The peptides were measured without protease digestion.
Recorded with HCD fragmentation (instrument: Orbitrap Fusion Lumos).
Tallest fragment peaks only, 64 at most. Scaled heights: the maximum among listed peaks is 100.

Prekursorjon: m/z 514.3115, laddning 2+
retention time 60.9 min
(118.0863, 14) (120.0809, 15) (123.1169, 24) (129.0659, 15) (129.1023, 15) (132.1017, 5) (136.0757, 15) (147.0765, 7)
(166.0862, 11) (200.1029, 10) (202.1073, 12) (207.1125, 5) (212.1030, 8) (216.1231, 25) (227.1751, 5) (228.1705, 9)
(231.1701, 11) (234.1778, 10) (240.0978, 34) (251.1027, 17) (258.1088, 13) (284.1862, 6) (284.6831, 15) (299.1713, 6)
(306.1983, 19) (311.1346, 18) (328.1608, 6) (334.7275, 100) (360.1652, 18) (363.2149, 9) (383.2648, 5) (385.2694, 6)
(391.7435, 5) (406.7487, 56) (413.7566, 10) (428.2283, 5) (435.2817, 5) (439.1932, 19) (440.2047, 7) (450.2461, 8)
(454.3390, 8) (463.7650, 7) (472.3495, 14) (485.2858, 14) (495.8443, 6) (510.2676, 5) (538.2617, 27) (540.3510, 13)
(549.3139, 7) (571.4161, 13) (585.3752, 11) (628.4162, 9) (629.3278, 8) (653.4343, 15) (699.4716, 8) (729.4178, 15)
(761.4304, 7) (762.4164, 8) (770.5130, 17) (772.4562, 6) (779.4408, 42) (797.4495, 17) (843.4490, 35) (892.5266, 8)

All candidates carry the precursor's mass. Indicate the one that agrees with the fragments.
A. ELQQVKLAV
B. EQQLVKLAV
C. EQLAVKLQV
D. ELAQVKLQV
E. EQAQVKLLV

E, that is, EQAQVKLLV.

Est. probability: 99%
Marked peaks:
- 118.0863: y1
- 231.1701: y2
- 240.0978: b2-H2O
- 258.1088: b2
- 299.1713: int(AQV)
- 311.1346: b3-H2O
- 328.1608: int(QAQ)
- 439.1932: b4-H2O
- 454.3390: y4-H2O
- 472.3495: y4
- 538.2617: b5-H2O
- 571.4161: y5
- 699.4716: y6
- 770.5130: y7
- 779.4408: b7-H2O
- 797.4495: b7
- 892.5266: b8-H2O